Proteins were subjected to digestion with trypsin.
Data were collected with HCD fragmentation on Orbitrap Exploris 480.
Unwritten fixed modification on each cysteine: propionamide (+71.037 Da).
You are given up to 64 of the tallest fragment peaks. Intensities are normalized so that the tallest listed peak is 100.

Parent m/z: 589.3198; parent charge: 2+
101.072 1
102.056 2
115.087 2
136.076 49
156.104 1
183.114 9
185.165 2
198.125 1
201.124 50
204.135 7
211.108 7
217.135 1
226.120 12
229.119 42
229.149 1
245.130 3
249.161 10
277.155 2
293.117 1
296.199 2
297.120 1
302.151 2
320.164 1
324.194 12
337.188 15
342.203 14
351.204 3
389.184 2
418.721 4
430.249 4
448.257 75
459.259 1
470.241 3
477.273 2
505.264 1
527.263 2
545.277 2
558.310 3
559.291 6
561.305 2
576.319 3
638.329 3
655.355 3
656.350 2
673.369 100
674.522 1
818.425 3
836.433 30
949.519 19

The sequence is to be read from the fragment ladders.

The neutral mass is 1176.625 Da for the 2+ precursor at m/z 589.3198.

We read the y series from the C-terminus, starting from water plus a proton (19.018):
y2 204.135: +185.117 = a gap that could be G + K
y3 351.204: +147.069 = F
y4 448.257: +97.053 = P
y5 576.319: +128.062 = Q
y6 673.369: +97.050 = P
y7 836.433: +163.064 = Y
y8 949.519: +113.086 = L/I
Going from the last y ion to the whole peptide (MH+): 228.11 = a gap that could be D + L/I, or E + V

b ions, from the N-terminus, starting at a proton (1.007):
b2 229.119: +228.112 = a gap that could be D + L/I, or E + V, or M + P
b3 342.203: +113.084 = L/I
b4 505.264: +163.061 = Y

Reading, N- to C-terminus: <gap 228.112>LYPQPF<gap 185.117> (unresolved stretches are given as masses). Read L as L or I.

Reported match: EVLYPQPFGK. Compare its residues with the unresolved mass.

EV accounts for the 228.112 gap (calc. 228.111).
GK accounts for the 185.117 gap (calc. 185.116).
Whole peptide: calculated 1176.618 Da, measured 1176.625.

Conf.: confident, 99%
Matched peaks: 673.37 -> y6 | 448.26 -> y4 | 201.12 -> a2 | 136.08 -> Imm-Y | 229.12 -> b2 | 836.43 -> y7 | 949.52 -> y8 | 337.19 -> y6²⁺ | 342.20 -> b3 | 324.19 -> b3-H2O | 226.12 -> int PQ | 249.16 -> int LY-CO | 211.11 -> b2-H2O | 204.14 -> y2 | 559.29 -> y5-NH3 | 430.25 -> y4-H2O | 418.72 -> y7²⁺ | 470.24 -> int PQPF | 351.20 -> y3 | 576.32 -> y5 | 245.13 -> int PF | 527.26 -> int PQPFG | 277.16 -> int LY | 102.06 -> a1 | 389.18 -> int YPQ | 302.15 -> int PFG | 477.27 -> a4 | 505.26 -> b4 | 198.13 -> int PQ-CO | 217.14 -> int PF-CO | 101.07 -> Imm-Q